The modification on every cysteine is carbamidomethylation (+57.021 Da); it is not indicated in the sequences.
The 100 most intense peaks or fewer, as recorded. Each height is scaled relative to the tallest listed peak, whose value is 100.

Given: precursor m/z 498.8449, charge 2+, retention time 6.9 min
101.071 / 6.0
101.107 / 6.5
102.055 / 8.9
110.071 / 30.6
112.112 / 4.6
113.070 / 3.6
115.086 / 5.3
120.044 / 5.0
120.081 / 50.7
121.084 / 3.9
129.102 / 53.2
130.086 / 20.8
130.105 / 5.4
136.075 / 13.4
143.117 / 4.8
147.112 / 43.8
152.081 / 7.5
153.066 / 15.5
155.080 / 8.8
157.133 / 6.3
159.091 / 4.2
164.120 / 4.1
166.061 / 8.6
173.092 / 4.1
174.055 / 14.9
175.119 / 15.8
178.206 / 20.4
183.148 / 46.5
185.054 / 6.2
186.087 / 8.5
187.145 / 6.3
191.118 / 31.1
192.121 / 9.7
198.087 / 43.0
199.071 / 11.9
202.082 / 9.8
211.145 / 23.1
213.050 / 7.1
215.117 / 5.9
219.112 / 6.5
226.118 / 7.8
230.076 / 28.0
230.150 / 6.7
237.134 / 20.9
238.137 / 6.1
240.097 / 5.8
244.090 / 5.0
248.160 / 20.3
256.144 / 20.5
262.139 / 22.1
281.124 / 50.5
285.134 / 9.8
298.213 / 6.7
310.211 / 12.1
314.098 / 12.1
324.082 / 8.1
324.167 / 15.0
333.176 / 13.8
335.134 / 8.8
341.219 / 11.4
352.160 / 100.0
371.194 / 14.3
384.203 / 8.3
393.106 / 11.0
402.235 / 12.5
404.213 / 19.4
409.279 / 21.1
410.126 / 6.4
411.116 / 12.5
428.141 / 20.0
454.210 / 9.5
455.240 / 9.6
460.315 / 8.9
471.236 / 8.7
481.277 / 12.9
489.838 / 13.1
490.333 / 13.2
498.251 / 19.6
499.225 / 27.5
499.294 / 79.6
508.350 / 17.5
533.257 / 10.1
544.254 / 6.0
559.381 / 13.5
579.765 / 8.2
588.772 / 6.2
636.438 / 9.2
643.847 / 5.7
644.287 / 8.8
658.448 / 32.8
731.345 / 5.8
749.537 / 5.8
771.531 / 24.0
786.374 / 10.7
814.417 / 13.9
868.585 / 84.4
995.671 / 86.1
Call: KPIVVVLTK
Probability: 99%
PTMs: none
Chemical formula: C48H89N11O11
Monoisotopic mass: 995.6743 Da
Error: +0.9 ppm
Share of listed intensity explained: 26%
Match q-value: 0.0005
Precursor neutral mass: 995.675 Da
Order not fixed by the main ion series: none
Labelled peaks:
* 147.11 = y(1)
* 248.16 = y(2)
* 460.32 = y(4)
* 559.38 = y(5)
* 658.45 = y(6)
* 771.53 = y(7)
* 868.59 = y(8)
* 636.44 = b(6)
* 129.10 = y(1)-H2O
* 130.09 = y(1)-NH3
* 230.15 = y(2)-H2O
* 211.15 = b(4)-NH3++
* 310.21 = b(6)-NH3++
* 101.11 = a(1)
* 489.84 = parent-H2O++
* 490.33 = parent-NH3++
* 298.21 = internal VVV
* 409.28 = internal PIVV
* 508.35 = internal PIVVV
* 130.11 = y(1)-H2O isotope

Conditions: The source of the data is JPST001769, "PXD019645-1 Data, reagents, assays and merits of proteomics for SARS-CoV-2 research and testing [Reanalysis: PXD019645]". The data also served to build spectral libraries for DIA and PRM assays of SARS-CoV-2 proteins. Protein digestion was performed with trypsin. Spectra from Orbitrap Fusion Lumos.